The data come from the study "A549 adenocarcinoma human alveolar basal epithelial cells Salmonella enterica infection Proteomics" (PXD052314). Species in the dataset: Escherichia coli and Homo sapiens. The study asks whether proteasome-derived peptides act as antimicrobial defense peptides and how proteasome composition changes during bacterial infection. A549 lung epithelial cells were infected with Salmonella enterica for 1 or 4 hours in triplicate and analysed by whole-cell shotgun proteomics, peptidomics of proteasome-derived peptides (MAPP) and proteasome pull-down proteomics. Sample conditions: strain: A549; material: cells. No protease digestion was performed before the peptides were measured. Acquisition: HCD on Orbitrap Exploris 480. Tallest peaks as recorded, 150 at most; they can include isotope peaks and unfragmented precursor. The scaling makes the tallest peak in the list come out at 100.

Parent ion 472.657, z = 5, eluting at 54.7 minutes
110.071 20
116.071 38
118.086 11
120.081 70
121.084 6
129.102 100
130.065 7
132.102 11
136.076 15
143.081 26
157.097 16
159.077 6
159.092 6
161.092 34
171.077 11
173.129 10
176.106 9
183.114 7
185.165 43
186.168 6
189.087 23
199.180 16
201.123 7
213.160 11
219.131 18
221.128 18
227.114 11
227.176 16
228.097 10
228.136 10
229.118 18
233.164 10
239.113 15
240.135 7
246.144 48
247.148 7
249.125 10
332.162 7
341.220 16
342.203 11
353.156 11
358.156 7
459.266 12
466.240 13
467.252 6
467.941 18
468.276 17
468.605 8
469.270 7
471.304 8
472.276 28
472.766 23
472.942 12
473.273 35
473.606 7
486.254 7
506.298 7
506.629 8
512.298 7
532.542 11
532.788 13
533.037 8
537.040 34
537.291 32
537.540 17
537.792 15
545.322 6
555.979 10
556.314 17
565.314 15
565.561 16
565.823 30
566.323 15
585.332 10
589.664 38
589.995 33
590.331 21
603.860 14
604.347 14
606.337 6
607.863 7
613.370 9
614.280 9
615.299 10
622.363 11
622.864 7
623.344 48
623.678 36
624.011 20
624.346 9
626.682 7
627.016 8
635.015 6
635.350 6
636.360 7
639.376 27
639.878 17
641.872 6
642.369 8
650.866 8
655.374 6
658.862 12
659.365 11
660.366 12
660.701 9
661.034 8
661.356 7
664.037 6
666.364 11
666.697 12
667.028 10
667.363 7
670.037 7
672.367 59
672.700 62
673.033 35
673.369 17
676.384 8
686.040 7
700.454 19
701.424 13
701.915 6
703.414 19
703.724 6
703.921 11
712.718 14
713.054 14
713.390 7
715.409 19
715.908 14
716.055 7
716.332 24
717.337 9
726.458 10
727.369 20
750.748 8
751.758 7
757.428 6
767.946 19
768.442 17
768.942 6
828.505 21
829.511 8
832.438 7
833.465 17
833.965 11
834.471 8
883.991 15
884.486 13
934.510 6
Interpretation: STGVFTTMEKAGAHLQGGAKRVI (near certain)
Mods: none
Explained intensity: 35%
Bonds covered: 10 of 22
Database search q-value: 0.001
Protein match: Glyceraldehyde-3-phosphate dehydrogenase (GAPDH, P04406)
Organism: Homo sapiens
Precursor neutral mass: 2358.249 Da
Matched peaks: 132.102 is y1, 828.505 is y8, 603.860 is y12++, 639.376 is y13++, 767.946 is y15++, 512.298 is y15+++, 833.465 is y16++, 555.979 is y16+++, 883.991 is y17++, 589.664 is y17+++, 934.510 is y18++, 623.344 is y18+++, 672.367 is y19+++, 189.087 is b2, 213.160 is y2-H2O, 171.077 is b2-H2O, 228.097 is b3-H2O, 161.092 is a2, 110.071 is imm H, 120.081 is imm F, 121.084 is imm F isotope, 556.314 is y16+++ isotope, 589.995 is y17+++ isotope, 590.331 is y17+++ 2nd isotope, 623.678 is y18+++ isotope, 624.011 is y18+++ 2nd isotope, 624.346 is y18+++ 3rd isotope, 639.878 is y13++ isotope, 672.700 is y19+++ isotope, 673.033 is y19+++ 2nd isotope, 673.369 is y19+++ 3rd isotope, 768.442 is y15++ isotope, 768.942 is y15++ 2nd isotope, 829.511 is y8 isotope, 833.965 is y16++ isotope, 834.471 is y16++ 2nd isotope, 884.486 is y17++ isotope